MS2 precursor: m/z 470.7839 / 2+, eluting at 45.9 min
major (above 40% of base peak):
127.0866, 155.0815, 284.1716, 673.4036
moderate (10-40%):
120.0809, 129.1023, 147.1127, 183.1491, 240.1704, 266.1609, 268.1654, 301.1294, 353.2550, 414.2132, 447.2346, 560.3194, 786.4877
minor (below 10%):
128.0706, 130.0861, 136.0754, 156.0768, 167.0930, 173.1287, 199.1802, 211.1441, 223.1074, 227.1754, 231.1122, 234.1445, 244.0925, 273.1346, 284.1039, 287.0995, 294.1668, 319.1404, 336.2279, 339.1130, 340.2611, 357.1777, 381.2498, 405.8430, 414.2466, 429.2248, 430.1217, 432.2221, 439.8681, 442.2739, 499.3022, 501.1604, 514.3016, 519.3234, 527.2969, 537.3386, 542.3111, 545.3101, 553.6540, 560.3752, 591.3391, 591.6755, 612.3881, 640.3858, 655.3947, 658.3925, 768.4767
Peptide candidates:
- GPLIIYHK - high
Explained intensity: 82%
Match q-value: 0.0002
Source protein: 60S ribosomal protein L4 (LOC113508986, A0A7E5X5U8)
Position in protein: 209-216
Taxon: Trichoplusia ni
Residues whose order the peaks leave open: none
Peak identities:
  127.0866 a2
  129.1023 y1-H2O
  130.0861 y1-NH3
  136.0754 imm(Y)
  147.1127 y1
  155.0815 b2
  183.1491 PL-CO internal
  199.1802 LI-CO internal
  211.1441 PL internal
  227.1754 LI internal
  240.1704 a3
  266.1609 y2-H2O
  268.1654 b3
  273.1346 YH-CO internal
  284.1716 y2
  301.1294 YH internal
  340.2611 LII internal
  353.2550 a4
  381.2498 b4
  414.2132 IYH internal
  429.2248 y3-H2O
  442.2739 y7++
  447.2346 y3
  527.2969 IIYH internal
  542.3111 y4-H2O
  560.3194 y4
  673.4036 y5
  786.4877 y6

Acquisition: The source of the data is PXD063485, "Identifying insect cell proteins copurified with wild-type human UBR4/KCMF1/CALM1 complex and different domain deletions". Source species: Trichoplusia ni. The sample: strain: High Five cells; material: purified recombinant human UBR4/KCMF1/CALM1 complex with copurified insect proteins; extract: HisTrap affinity and size-exclusion purification. Cleaved with trypsin. Measured on Orbitrap Exploris 480 (HCD).